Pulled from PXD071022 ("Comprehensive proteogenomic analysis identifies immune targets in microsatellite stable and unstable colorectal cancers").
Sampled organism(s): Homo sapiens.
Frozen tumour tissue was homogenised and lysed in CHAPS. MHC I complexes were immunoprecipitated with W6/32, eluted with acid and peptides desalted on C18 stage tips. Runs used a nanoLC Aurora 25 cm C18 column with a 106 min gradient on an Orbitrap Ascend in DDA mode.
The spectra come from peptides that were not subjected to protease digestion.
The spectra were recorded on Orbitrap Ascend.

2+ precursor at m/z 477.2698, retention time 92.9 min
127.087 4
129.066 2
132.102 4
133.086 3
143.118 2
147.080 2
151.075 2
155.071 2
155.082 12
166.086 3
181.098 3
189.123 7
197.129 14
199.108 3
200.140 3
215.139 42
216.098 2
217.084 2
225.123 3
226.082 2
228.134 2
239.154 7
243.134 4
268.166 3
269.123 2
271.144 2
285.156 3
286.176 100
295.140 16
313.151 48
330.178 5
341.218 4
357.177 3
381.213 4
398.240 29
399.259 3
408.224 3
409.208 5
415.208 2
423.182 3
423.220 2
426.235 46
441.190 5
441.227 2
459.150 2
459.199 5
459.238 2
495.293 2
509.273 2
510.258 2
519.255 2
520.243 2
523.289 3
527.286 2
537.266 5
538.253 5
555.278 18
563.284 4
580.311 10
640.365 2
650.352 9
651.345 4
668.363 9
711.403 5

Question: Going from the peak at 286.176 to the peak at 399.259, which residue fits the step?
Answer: A gap of 113.083 fits leucine or isoleucine (L/I), residue mass 113.084.

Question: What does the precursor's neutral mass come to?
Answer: Neutral mass: 952.525 Da; formula: (m/z − 1.00728) × 2.

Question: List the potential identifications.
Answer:
  EIPTNIPGL - almost certain

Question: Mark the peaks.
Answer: y1 = 132.102, y2 = 189.123, y3 = 286.176, y4 = 399.259, y7 = 711.403, b2 = 243.134, b5 = 555.278, b6 = 668.363, y3-H2O = 268.166, b2-H2O = 225.123, b4-H2O = 423.220, b5-H2O = 537.266, b5-NH3 = 538.253, b6-H2O = 650.352, a2 = 215.139, a5 = 527.286, a6 = 640.365, int(PG-CO) = 127.087, int(PG) = 155.082, int(PT-H2O) = 181.098, int(PT) = 199.108, int(NI-CO) = 200.140, int(TN) = 216.098, int(NI) = 228.134, int(PTN-H2O) = 295.140, int(PTN) = 313.151, int(IPTN) = 426.235, int(PTNIP) = 523.289, int(PTNIPG) = 580.311

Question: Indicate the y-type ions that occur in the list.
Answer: y1, y2, y3, y4 and y7.

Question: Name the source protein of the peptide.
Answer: DNA-directed RNA polymerase II subunit RPB1 (POLR2A, P24928), residues 1485 to 1493.

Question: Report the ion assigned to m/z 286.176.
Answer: The signal at m/z 286.176 is annotated y3: the last 3 residues (PGL), charge 1+.

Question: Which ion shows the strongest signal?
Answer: Peak m/z 286.176 -> y3: the last 3 residues (PGL), charge 1+.